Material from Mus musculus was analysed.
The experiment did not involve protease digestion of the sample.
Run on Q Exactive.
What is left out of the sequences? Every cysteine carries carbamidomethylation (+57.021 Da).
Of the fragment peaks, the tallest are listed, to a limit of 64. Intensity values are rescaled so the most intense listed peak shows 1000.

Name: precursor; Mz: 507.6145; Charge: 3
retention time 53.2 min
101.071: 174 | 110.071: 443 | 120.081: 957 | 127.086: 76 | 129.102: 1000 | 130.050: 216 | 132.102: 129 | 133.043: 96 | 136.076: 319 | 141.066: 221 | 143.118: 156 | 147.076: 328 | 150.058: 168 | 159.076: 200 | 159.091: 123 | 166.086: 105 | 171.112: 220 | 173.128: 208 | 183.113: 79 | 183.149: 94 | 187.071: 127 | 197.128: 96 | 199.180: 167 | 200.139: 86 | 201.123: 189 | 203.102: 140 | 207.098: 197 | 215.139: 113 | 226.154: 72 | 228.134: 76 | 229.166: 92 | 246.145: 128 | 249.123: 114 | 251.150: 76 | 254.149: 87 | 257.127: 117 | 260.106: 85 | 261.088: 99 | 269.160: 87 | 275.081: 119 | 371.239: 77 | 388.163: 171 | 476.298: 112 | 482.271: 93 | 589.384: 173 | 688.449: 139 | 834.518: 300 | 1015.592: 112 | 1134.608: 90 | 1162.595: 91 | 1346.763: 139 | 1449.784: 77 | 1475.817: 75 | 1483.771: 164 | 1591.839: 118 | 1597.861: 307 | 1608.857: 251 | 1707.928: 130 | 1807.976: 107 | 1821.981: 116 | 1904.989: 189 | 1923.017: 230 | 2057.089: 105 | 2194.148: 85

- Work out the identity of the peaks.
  {"147.076": "y1 +Q", "246.145": "y2 +V", "834.518": "y7", "1449.784": "y12", "187.071": "b2 +AD", "1162.595": "b10", "130.050": "y1-NH3", "228.134": "y2-H2O", "159.076": "a2", "1134.608": "a10", "101.071": "imm Q", "110.071": "imm H", "133.043": "imm C(cam)"}

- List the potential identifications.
  1. ADCNLLPKLHIVQ 99%

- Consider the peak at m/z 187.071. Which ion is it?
  That peak, m/z 187.071, is b2: the first 2 residues (AD), charge 1+.

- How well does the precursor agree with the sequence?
  The calculated m/z comes out at 507.6133, for an error of +2.4 ppm.

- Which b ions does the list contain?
  b2 and b10.